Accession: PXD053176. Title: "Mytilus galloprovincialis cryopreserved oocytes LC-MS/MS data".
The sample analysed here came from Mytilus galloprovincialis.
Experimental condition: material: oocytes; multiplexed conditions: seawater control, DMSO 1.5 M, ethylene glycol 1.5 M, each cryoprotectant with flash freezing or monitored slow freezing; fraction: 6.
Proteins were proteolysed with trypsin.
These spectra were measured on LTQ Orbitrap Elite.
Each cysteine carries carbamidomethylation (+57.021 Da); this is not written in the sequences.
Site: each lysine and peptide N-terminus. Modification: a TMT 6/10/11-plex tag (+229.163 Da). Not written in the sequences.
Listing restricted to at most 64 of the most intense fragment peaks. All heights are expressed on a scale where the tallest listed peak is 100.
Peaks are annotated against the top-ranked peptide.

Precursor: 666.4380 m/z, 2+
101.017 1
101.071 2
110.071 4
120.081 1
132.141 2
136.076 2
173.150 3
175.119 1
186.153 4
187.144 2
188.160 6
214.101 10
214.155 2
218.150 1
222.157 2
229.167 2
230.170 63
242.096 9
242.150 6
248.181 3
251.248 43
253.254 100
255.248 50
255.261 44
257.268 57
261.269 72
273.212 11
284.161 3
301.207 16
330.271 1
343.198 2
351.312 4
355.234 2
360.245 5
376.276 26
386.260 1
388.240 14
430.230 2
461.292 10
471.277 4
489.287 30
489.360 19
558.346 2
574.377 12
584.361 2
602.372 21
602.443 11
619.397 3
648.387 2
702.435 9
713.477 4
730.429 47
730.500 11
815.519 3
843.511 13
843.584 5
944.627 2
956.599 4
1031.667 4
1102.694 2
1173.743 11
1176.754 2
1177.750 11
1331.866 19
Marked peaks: 376.276 [y_1] | 489.360 [y_2] | 602.443 [y_3] | 730.500 [y_4] | 843.584 [y_5] | 944.627 [y_6] | 1031.667 [y_7] | 301.207 [b_1] | 388.240 [b_2] | 489.287 [b_3] | 602.372 [b_4] | 730.429 [b_5] | 843.511 [b_6] | 956.599 [b_7] | 713.477 [y_4-17] | 471.277 [b_3-18] | 584.361 [b_4-18] | 273.212 [a_1] | 360.245 [a_2] | 461.292 [a_3] | 574.377 [a_4] | 702.435 [a_5] | 815.519 [a_6] | 1331.866 [precursor] | 343.198 [internal TIQ] | 355.234 [internal IQI] | 430.230 [internal STIQ] | 101.071 [Imm-Q] | 230.170 [intact tag]
Ranked matches: {"ASTIQIIK": "99%"}
Chemical formula: C55[13C]8H112N12[15N]2O16 | Theoretical neutral mass: 1330.8590 Da | Error: +1.8 ppm | Intensity explained: 44% | Bonds covered: 7 of 7 | Taxon: Mytilus galloprovincialis | Neutral mass: 1330.861 Da | Order not shown by the fragments: none